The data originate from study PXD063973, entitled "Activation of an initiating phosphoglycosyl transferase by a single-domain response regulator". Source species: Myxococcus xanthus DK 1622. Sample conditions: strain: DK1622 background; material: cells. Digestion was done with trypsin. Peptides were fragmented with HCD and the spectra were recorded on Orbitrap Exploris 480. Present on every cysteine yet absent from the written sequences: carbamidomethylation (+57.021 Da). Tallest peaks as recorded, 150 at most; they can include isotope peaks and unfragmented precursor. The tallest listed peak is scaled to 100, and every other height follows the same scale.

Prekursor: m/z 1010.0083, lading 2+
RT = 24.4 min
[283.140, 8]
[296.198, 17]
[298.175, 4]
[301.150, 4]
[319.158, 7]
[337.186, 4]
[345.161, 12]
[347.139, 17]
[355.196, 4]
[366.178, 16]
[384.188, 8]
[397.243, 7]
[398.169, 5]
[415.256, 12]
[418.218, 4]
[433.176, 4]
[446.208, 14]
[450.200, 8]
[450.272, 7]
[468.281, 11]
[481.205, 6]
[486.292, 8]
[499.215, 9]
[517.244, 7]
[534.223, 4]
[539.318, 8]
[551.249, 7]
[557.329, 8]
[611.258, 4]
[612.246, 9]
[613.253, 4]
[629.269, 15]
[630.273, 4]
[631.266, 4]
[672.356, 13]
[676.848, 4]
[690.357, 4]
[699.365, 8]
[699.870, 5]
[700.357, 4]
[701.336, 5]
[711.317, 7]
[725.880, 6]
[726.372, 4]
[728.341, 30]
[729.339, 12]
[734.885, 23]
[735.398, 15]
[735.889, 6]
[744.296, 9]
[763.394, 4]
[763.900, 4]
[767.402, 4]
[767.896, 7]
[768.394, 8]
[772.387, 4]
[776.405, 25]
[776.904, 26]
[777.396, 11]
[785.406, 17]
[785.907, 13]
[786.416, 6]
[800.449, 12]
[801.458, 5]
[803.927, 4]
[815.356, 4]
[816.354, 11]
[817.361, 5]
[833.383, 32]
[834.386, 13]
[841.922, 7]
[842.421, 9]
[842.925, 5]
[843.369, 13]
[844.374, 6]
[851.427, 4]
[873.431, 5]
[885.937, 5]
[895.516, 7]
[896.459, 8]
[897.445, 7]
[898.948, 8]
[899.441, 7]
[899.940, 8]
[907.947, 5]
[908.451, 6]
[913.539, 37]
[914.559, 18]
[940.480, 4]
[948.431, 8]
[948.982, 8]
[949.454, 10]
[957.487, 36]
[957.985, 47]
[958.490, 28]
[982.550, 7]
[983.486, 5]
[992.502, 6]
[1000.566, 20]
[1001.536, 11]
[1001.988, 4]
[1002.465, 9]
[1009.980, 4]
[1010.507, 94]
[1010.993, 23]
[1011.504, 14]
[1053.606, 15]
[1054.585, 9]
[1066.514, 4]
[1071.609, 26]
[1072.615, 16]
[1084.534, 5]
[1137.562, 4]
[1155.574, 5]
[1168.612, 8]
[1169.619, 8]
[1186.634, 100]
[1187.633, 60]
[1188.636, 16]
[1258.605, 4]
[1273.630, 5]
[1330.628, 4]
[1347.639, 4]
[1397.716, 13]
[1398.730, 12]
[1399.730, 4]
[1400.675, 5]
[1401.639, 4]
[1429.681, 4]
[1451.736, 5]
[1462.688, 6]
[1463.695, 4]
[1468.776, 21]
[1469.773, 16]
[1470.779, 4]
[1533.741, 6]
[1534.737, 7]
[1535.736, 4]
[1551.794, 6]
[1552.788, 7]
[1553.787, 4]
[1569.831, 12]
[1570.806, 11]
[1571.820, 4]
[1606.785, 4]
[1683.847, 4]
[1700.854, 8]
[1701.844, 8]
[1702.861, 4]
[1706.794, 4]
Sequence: VTLTAADKLSADPNATMNVS, very high, 99%
Formula: C84H143N23O32S; Theoretical neutral mass: 2017.9990 Da; Explained intensity: 65%; Cleavages seen: 15 of 19; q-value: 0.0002; Protein's organism: Myxococcus xanthus
Annotated peaks: 1186.634 = b12+; 1187.633 = b12+ isotope; 957.985 = b19++ isotope; 913.539 = b9+; 957.487 = b19++; 833.383 = y8+; 958.490 = b19++ 2nd isotope; 776.904 = b16-NH3++; 1071.609 = b11+; 776.405 = b16-H2O++; 734.885 = b15++; 1468.776 = b15+; 1000.566 = b10+; 296.198 = b3-H2O+; 347.139 = TMN internal; 785.406 = b16++; 1188.636 = b12+ 2nd isotope; 1072.615 = b11+ isotope; 1469.773 = b15+ isotope; 629.269 = PNATMN internal; 1053.606 = b11-H2O+; 446.208 = TMNV internal; 785.907 = b16++ isotope; 1397.716 = b14+; 834.386 = y8+ isotope; 672.356 = b7+; 415.256 = b4+; 345.161 = MNV internal; 800.449 = b8+; 1569.831 = b16+; 1398.730 = b14+ isotope; 468.281 = b5-H2O+; 816.354 = y8-NH3+; 1054.585 = b11-NH3+; 842.421 = b17-NH3++; 948.982 = b19-NH3++; 1168.612 = b12-H2O+; 699.365 = b14++; 486.292 = b5+; 557.329 = b6+; 539.318 = b6-H2O+; 1700.854 = b17+; 450.200 = y4+; 283.140 = PNA internal; 1169.619 = b12-H2O+ isotope; 1701.844 = b17+ isotope; 898.948 = b18-H2O++; 384.188 = PNAT internal; 841.922 = b17-H2O++; 397.243 = b4-H2O+; 1534.737 = y15+ isotope; 551.249 = y5+; 982.550 = b10-H2O+; 895.516 = b9-H2O+; 319.158 = y3+; 1552.788 = b16-H2O+ isotope; 1551.794 = b16-H2O+; 725.880 = b15-H2O++; 1533.741 = y15+; 1462.688 = y14+; 908.451 = b18++ isotope; 1451.736 = b15-NH3+; 817.361 = y8-NH3+ isotope; 398.169 = ADPN internal; 801.458 = b8+ isotope; 842.925 = b17-NH3++ isotope; 907.947 = b18++; 699.870 = b14++ isotope; 1683.847 = b17-NH3+; 630.273 = PNATMN internal isotope; 1399.730 = b14+ 2nd isotope; 1470.779 = b15+ 2nd isotope; 1463.695 = y14+ isotope; 534.223 = y5-NH3+; 1702.861 = b17+ 2nd isotope; 1553.787 = b16-H2O+ 2nd isotope; 1535.736 = y15+ 2nd isotope; 726.372 = b15-NH3++; 1330.628 = y13-NH3+; 301.150 = y3-H2O+; 690.357 = b14-H2O++; 433.176 = y4-NH3+; 1347.639 = y13+